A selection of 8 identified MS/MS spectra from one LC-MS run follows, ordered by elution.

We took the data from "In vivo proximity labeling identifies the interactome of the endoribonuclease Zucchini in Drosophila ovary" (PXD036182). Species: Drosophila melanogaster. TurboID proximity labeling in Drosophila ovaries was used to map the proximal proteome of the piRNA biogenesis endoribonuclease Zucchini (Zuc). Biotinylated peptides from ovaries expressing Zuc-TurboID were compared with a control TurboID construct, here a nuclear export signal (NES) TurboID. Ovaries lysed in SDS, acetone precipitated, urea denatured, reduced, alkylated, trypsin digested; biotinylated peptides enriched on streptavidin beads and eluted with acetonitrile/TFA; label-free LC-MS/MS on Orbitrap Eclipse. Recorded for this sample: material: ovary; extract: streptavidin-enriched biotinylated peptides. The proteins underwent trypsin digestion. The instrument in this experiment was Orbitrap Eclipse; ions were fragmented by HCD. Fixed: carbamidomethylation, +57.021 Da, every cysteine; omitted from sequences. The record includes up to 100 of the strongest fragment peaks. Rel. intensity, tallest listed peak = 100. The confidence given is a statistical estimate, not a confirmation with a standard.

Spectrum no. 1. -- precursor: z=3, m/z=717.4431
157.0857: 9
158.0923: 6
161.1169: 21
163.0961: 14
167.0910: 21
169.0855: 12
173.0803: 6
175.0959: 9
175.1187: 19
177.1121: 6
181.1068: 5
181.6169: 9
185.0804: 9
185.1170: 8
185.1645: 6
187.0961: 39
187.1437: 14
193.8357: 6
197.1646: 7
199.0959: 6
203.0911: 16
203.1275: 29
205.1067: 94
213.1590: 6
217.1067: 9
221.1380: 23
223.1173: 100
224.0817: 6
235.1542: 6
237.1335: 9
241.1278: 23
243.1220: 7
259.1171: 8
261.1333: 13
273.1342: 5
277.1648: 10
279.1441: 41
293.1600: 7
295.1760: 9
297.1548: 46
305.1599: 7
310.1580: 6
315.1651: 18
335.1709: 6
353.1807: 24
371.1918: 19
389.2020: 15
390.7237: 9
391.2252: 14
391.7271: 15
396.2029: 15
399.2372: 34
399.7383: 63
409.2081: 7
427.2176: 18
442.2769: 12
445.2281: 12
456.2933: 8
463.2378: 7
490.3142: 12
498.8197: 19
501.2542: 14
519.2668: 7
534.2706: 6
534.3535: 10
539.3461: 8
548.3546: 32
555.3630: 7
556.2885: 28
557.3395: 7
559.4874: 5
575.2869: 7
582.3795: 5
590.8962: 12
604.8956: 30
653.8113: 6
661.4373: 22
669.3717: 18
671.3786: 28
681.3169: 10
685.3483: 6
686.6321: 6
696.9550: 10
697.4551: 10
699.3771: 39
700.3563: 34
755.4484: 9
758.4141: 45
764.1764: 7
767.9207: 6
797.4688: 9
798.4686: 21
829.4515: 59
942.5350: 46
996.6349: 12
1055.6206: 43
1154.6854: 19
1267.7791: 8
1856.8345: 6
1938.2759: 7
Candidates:
  TLRQGKAKLVLIASNTPALR - 99%
Peaks accounted for: 829.4515 (y8) | 942.5350 (y9) | 758.4141 (y7) | 1055.6206 (y10) | 548.3546 (b10^2) | 604.8956 (b11^2) | 671.3786 (y6) | 661.4373 (b12^2) | 1154.6854 (y11) | 498.8197 (b9^2) | 175.1187 (y1) | 187.1437 (a2) | 442.2769 (b8^2) | 996.6349 (b9) | 697.4551 (b13^2 iso1) | 696.9550 (b13^2) | 755.4484 (b7) | 456.2933 (y4) | 1267.7791 (y12) | 539.3461 (b10-H2O^2) | 557.3395 (y5) | 158.0923 (y1-NH3)

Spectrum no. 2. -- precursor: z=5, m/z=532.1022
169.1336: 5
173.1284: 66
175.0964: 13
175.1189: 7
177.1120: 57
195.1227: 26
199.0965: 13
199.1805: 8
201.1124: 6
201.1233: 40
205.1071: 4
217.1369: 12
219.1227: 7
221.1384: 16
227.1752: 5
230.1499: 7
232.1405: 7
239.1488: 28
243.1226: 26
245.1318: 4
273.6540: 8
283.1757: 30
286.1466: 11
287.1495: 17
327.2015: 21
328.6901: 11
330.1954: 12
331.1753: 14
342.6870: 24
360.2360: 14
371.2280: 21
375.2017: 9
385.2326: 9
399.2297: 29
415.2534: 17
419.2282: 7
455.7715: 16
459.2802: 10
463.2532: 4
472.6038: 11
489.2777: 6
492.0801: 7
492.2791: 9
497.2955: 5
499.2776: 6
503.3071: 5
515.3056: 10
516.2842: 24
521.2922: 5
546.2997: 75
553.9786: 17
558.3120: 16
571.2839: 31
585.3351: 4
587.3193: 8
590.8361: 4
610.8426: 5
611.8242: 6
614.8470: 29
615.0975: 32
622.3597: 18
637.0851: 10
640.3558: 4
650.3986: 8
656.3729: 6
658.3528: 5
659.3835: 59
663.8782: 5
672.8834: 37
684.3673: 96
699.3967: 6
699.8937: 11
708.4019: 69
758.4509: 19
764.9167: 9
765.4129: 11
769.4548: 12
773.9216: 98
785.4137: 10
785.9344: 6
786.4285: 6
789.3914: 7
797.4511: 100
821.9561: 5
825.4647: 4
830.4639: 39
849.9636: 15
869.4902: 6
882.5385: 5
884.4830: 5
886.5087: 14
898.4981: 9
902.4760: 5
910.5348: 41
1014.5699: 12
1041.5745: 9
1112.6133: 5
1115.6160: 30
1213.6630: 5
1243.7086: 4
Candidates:
  VTPSRTEIIIMATKTQQVLGEKGR - 99%
Peaks accounted for: 773.9216 (y14^2) | 684.3673 (internal-PSRTEI) | 546.2997 (y5) | 708.4019 (y13^2) | 173.1284 (a2) | 659.3835 (y6) | 201.1233 (b2) | 830.4639 (y15^2) | 672.8834 (y12^2) | 571.2839 (internal-PSRTE) | 1115.6160 (y10) | 516.2842 (y14^3) | 758.4509 (y7) | 622.3597 (y11^2) | 553.9786 (y15^3) | 558.3120 (y10^2) | 360.2360 (y3) | 886.5087 (y8) | 217.1369 (internal-IM-CO) | 1014.5699 (y9) | 330.1954 (y6^2) | 765.4129 (y14-NH3^2) | 472.6038 (y13^3) | 699.8937 (y13-NH3^2) | 764.9167 (y14-H2O^2) | 492.2791 (y22^5 iso1) | 199.1805 (internal-II-CO) | 273.6540 (y5^2) | 230.1499 (internal-TK) | 232.1405 (y2) | 175.1189 (y1) | 492.0801 (y22^5) | 869.4902 (y8-NH3) | 489.2777 (y4) | 699.3967 (y13-H2O^2) | 227.1752 (internal-II) | 663.8782 (y12-H2O^2) | 884.4830 (b8) | 821.9561 (b15^2) | 245.1318 (internal-IM) | 1243.7086 (y11)

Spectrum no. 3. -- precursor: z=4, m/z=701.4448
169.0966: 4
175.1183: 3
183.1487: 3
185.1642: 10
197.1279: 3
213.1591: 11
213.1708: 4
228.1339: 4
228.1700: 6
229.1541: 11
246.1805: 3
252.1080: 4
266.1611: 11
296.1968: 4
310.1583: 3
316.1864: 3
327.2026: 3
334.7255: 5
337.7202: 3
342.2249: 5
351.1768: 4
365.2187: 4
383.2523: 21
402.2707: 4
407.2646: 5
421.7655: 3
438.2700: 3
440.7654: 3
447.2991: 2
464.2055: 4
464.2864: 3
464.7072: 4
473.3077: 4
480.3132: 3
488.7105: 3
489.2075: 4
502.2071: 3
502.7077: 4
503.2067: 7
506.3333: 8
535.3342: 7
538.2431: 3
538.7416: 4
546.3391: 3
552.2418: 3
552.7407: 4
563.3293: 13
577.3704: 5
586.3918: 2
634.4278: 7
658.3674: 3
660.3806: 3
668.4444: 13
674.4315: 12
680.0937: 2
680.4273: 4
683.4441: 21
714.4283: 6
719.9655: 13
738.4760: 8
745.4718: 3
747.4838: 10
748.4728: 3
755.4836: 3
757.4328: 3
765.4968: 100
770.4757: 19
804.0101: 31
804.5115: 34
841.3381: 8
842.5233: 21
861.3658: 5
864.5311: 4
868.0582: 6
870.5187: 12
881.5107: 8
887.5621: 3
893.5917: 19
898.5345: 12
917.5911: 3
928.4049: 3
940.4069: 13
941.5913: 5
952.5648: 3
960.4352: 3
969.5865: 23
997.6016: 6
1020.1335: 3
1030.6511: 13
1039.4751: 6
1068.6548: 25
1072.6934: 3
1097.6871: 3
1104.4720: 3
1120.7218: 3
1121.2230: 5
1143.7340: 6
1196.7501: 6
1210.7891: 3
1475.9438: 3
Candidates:
  VLVNHPPLVVKPAPVVLHKPPAIVLR - 99%
Peaks accounted for: 765.4968 (y7) | 804.5115 (y15^2 iso1) | 804.0101 (y15^2) | 1068.6548 (b10) | 969.5865 (b9) | 383.2523 (y7^2) | 842.5233 (a8) | 893.5917 (y8) | 719.9655 (y13^2) | 668.4444 (y6) | 1030.6511 (y9) | 563.3293 (b5) | 674.4315 (internal-PVVLHK) | 870.5187 (b8) | 266.1611 (internal-HK) | 213.1591 (b2) | 185.1642 (a2) | 747.4838 (y21^3) | 506.3333 (internal-PPLVV) | 535.3342 (a5) | 634.4278 (internal-PPLVVK) | 868.0582 (y16^2) | 1143.7340 (y10) | 1196.7501 (b11) | 228.1700 (internal-VK) | 334.7255 (y6^2) | 941.5913 (a9) | 577.3704 (internal-PAPVVL) | 1121.2230 (y21^2 iso1) | 407.2646 (internal-PPLV) | 169.0966 (internal-PA) | 680.4273 (b19^3 iso1) | 296.1968 (internal-PVV) | 351.1768 (internal-VNH) | 252.1080 (internal-NH) | 365.2187 (internal-PAPV) | 748.4728 (y7-NH3) | 917.5911 (y17^2) | 546.3391 (internal-PVVLH) | 464.2864 (internal-PAPVV) | 755.4836 (y14^2) | 480.3132 (y13^3) | 175.1183 (y1) | 757.4328 (b7) | 1120.7218 (y21^2) | 197.1279 (internal-PV) | 952.5648 (b9-NH3) | 327.2026 (internal-LVN) | 660.3806 (b6) | 447.2991 (y8^2) | 680.0937 (b19^3)

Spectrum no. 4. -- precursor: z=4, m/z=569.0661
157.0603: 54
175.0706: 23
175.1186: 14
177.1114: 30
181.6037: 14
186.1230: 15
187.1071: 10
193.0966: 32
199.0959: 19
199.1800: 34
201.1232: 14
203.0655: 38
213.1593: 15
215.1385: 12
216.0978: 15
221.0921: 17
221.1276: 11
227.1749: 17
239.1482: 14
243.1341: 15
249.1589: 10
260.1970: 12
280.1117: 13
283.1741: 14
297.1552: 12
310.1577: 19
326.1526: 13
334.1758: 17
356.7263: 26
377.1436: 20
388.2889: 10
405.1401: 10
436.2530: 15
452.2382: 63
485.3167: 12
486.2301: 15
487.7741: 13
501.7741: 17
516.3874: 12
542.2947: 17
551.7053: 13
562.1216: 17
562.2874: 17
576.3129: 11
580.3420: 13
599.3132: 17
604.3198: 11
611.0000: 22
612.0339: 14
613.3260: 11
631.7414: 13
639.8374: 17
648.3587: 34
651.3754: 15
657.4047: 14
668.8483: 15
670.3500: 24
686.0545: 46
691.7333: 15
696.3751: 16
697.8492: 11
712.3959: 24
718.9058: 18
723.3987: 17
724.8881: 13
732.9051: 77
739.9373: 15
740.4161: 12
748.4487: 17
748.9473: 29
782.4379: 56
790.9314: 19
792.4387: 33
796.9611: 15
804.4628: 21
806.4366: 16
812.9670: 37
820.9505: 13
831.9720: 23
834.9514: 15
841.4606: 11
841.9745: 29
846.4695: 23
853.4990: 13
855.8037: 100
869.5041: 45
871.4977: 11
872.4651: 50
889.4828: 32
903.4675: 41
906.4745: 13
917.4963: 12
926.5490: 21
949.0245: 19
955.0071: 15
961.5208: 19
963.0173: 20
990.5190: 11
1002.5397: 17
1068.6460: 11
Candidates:
  SDGYILEGKELEFYLKKIK - 90%
Peaks accounted for: 869.5041 (y14^2) | 203.0655 (b2) | 812.9670 (y13^2) | 748.9473 (y12^2 iso1) | 175.0706 (a2) | 804.4628 (y13-NH3^2) | 748.4487 (y12^2) | 739.9373 (y12-NH3^2) | 260.1970 (y2) | 516.3874 (y4) | 1068.6460 (y8) | 388.2889 (y3) | 405.1401 (b4-H2O)

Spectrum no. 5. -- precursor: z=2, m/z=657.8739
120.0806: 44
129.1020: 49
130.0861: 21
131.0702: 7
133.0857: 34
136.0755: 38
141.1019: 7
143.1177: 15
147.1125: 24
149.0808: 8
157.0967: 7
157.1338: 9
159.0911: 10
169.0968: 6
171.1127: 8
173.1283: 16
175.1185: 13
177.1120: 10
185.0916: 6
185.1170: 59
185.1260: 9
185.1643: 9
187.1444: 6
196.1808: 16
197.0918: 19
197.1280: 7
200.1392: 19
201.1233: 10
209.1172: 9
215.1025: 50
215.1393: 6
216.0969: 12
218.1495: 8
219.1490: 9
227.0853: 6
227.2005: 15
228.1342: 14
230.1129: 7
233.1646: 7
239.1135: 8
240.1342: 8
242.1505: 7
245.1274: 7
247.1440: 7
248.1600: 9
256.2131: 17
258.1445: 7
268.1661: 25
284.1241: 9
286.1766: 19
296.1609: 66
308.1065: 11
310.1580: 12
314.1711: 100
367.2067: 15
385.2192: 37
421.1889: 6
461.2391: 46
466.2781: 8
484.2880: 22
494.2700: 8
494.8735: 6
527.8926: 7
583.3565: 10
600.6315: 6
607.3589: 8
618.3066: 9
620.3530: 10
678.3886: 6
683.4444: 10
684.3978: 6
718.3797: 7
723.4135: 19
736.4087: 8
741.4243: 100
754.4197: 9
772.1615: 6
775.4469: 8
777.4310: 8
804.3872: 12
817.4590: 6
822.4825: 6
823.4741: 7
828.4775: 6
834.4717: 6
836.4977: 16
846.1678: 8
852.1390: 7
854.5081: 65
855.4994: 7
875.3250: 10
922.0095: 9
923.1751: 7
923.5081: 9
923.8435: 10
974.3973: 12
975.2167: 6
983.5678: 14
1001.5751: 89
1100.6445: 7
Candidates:
  (ac)-ATVFLGTVVHTK - 99%
Peaks accounted for: 741.4243 (y7) | 314.1711 (b3) | 1001.5751 (y9) | 296.1609 (b3-H2O) | 854.5081 (y8) | 215.1025 (b2) | 129.1020 (y1-H2O) | 461.2391 (b4) | 120.0806 (imm(F)) | 385.2192 (y3) | 147.1125 (y1) | 484.2880 (y4) | 130.0861 (y1-NH3) | 723.4135 (y7-H2O) | 197.0918 (b2-H2O) | 286.1766 (a3) | 836.4977 (y8-H2O) | 173.1283 (internal-TV-CO) | 367.2067 (y3-H2O) | 143.1177 (internal-LG-CO) | 983.5678 (y9-H2O) | 201.1233 (internal-TV) | 583.3565 (y5) | 248.1600 (y2) | 219.1490 (internal-VF-CO) | 171.1127 (internal-LG) | 466.2781 (y4-H2O) | 240.1342 (internal-GTV-H2O) | 239.1135 (internal-HT) | 258.1445 (internal-GTV) | 247.1440 (internal-VF) | 1100.6445 (y10) | 684.3978 (y6)

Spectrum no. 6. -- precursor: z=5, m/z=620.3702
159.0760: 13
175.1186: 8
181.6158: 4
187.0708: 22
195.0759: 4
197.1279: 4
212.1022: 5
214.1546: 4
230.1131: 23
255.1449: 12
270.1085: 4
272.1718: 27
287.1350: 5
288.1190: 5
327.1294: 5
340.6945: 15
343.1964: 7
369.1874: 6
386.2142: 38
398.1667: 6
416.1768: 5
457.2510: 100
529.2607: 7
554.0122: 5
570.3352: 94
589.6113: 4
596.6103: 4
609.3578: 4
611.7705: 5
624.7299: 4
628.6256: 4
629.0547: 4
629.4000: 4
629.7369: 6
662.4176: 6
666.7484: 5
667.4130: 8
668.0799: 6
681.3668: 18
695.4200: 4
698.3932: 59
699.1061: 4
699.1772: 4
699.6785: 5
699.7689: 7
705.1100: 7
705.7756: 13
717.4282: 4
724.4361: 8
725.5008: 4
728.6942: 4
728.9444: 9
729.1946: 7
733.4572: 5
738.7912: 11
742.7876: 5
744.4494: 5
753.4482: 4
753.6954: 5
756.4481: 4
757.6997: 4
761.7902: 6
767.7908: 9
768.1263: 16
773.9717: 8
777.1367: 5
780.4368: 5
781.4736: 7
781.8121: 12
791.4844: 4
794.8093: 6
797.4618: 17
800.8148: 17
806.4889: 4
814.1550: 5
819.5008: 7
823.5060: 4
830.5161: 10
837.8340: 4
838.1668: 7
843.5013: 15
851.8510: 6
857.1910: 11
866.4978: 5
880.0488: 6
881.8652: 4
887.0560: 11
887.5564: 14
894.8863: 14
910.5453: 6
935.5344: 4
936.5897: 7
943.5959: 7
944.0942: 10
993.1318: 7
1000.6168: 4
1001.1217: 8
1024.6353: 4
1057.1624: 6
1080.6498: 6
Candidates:
  ADTQLLLLRLTKGEISKHGLLVQLANPR - 99%
Peaks accounted for: 457.2510 (y4) | 570.3352 (y5) | 698.3932 (y6) | 386.2142 (y3) | 272.1718 (y2) | 230.1131 (internal-TQ) | 187.0708 (b2) | 681.3668 (y6-NH3) | 797.4618 (y7) | 800.8148 (b22^3) | 768.1263 (b21^3 iso1) | 843.5013 (b23^3) | 894.8863 (y24^3) | 159.0760 (a2) | 255.1449 (y2-NH3) | 857.1910 (y23^3) | 767.7908 (b21^3) | 175.1186 (y1) | 343.1964 (internal-TQL) | 819.5008 (y22^3) | 529.2607 (b5) | 398.1667 (b4-H2O) | 910.5453 (y8) | 1080.6498 (y10) | 369.1874 (y3-NH3) | 866.4978 (y16^2) | 416.1768 (b4) | 780.4368 (y7-NH3) | 212.1022 (internal-NP) | 288.1190 (b3) | 609.3578 (y11^2) | 270.1085 (b3-H2O)

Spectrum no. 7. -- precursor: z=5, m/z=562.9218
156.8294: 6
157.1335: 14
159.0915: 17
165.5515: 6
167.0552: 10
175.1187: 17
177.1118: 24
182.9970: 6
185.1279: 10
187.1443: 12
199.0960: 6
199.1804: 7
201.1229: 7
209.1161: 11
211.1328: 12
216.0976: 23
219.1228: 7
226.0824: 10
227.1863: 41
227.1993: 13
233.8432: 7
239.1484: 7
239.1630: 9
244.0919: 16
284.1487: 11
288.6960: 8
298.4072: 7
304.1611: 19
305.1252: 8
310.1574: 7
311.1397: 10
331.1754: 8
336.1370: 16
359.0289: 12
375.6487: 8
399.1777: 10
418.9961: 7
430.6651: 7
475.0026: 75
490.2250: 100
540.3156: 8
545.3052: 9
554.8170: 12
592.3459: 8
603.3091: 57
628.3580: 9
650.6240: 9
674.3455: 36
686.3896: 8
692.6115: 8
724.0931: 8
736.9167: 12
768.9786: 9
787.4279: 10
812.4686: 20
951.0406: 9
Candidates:
  NEDVQLRLNSIKKLSTIALALGEER - 90%
Peaks accounted for: 490.2250 (y4) | 603.3091 (y5) | 674.3455 (y6) | 216.0976 (a2) | 304.1611 (y2) | 175.1187 (y1) | 244.0919 (b2) | 226.0824 (b2-H2O) | 787.4279 (y7)

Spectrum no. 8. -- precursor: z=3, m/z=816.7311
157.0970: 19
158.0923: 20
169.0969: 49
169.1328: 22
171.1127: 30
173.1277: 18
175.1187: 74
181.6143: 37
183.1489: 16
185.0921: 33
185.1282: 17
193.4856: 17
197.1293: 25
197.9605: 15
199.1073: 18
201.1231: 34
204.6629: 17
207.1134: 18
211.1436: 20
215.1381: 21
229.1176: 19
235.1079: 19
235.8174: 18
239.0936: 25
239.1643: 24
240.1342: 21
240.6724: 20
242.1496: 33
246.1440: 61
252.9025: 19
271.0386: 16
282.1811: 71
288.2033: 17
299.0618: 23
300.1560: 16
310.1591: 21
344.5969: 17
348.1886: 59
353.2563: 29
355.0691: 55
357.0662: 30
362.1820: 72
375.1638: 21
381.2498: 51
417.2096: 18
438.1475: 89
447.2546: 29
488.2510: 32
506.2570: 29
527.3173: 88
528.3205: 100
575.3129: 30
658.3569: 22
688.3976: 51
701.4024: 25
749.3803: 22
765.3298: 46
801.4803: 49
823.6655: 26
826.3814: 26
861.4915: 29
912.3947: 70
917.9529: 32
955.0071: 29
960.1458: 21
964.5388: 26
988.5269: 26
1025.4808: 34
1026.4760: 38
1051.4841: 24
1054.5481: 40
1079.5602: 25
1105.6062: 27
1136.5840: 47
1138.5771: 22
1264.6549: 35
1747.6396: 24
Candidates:
  GYMGIATDFDLQGDYILQVNSK - 90%
Peaks accounted for: 348.1886 (y3) | 688.3976 (y6) | 801.4803 (y7) | 1136.5840 (y10) | 1264.6549 (y11) | 575.3129 (y5) | 447.2546 (y4) | 964.5388 (y8) | 1079.5602 (y9)